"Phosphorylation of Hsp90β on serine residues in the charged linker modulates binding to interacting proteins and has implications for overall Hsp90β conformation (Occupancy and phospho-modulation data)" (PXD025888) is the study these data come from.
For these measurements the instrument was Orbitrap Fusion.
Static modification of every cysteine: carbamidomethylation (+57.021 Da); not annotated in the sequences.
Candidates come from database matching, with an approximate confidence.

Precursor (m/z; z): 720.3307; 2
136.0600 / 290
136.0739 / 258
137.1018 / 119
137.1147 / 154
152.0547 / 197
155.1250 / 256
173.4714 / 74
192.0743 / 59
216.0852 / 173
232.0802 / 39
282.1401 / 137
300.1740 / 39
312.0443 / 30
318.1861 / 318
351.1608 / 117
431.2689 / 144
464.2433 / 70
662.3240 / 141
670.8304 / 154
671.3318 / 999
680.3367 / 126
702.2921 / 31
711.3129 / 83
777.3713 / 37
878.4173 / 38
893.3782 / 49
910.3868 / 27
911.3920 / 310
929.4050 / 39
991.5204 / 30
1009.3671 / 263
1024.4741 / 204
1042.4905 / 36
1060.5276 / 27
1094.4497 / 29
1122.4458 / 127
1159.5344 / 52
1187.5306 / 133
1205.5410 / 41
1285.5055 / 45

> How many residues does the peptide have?
12 amino acid residues.

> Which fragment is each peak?
136.0739 (Y immonium); 137.1147 (y1-H2O); 155.1250 (y1); 282.1401 (b2); 300.1740 (y2-H2O); 318.1861 (y2); 351.1608 (b3-H3PO4); 431.2689 (y3); 464.2433 (b4-H3PO4); 671.3318 (precursor-H3PO4^2); 711.3129 (precursor-H2O^2); 777.3713 (y7); 878.4173 (y8); 911.3920 (b9-H3PO4); 991.5204 (y9); 1009.3671 (b9); 1024.4741 (b10-H3PO4); 1060.5276 (y10-H3PO4); 1094.4497 (a10); 1122.4458 (b10); 1187.5306 (b11-H3PO4); 1285.5055 (b11)

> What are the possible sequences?
R[Label:13C(6)15N(4)]DS[Phospho]LTGSSDLYK[Label:13C(6)15N(2)] [0.99]

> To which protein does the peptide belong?
Pumilio homolog 1 (PUM1, Q14671), residues 707 to 718.

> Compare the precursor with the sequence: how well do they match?
The mass error is +0.6 ppm, as the calculated m/z is 720.3303.

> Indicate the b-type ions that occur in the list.
b2, b9, b10 and b11.